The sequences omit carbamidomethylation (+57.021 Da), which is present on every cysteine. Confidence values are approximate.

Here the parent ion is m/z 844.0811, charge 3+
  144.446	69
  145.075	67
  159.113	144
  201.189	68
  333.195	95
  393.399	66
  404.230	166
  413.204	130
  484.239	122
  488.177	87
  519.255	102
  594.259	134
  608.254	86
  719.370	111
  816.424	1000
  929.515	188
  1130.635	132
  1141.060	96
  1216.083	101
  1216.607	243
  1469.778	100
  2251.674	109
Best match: VSDGDTWHVM(+15.99)GLSSLLPSLDAWK, probability 90%
Mods: oxidation on M10 | Elemental formula: C113H172N28O36S | Theoretical neutral mass: 2529.2210 Da | Explained intensity: 63% | Bonds covered: 7 of 22 | Organism: Rattus norvegicus | Precursor neutral mass: 2529.221 Da | Order taken from the database: S2-L15, S18-L19, W22-K23
Peaks accounted for: a2 at 159.11, y2 at 333.20, y3 at 404.23, internal PSLD at 413.20, internal PSLDA at 484.24, y4 at 519.26, y6 at 719.37, y7 at 816.42, y8 at 929.52, y22^2+ at 1216.08

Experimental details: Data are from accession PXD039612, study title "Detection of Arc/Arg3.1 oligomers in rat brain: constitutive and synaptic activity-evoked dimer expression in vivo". Taxon: Rattus norvegicus. The digest was prepared with trypsin. Mass spectrometer Orbitrap Exploris 480, fragmentation HCD.